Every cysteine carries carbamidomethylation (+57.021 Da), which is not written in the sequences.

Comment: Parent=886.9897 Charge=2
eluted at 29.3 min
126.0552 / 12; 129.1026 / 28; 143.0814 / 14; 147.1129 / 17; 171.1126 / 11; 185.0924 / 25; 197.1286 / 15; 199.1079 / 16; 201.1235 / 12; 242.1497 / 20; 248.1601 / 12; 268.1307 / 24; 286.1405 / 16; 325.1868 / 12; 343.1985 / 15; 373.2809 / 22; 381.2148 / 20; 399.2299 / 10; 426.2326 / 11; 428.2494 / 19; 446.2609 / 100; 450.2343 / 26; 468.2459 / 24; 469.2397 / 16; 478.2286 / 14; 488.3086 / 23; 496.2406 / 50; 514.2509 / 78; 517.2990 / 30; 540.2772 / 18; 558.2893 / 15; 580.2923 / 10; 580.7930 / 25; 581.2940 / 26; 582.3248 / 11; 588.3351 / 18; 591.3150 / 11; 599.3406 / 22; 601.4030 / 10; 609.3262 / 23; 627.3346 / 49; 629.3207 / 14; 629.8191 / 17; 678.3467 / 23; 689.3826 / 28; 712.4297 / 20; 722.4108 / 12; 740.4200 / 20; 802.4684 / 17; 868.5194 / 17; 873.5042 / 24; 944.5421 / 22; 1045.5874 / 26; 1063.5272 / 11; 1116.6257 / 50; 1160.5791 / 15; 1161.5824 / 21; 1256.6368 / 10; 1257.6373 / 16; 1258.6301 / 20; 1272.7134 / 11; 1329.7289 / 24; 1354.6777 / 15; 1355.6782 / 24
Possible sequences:
* AAVTTGGVATAALTAAPTTK, 99%
Elemental formula: C76H133N21O27; Theoretical neutral mass: 1771.9680 Da; Error: -1.8 ppm; Share of listed intensity explained: 40%; Bonds covered: 17 of 19; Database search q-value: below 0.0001; Source protein: Hydroxymethylglutaryl-CoA synthase (EmuJ_000283100, A0A068XUR4); Residues: 275-294; Protein's organism: Echinococcus multilocularis; Precursor neutral mass: 1771.965 Da; Stretches of unproven order: P17-T18
Peak assignments: 129.10 is y1-H2O; 143.08 is b2; 147.11 is y1; 242.15 is b3; 248.16 is y2; 325.19 is b4-H2O; 343.20 is b4; 426.23 is b5-H2O; 428.25 is y4-H2O; 446.26 is y4; 517.30 is y5; 540.28 is b7-H2O; 558.29 is b7; 588.34 is y6; 599.34 is y13-H2O++; 689.38 is y7; 802.47 is y8; 873.50 is y9; 944.54 is y10; 1045.59 is y11; 1116.63 is y12; 1272.71 is y14; 1329.73 is y15

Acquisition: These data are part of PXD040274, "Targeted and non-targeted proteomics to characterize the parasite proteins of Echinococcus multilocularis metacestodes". In terms of species, the sample is from Echinococcus multilocularis. Proteolysis: trypsin. Fragmentation method: HCD.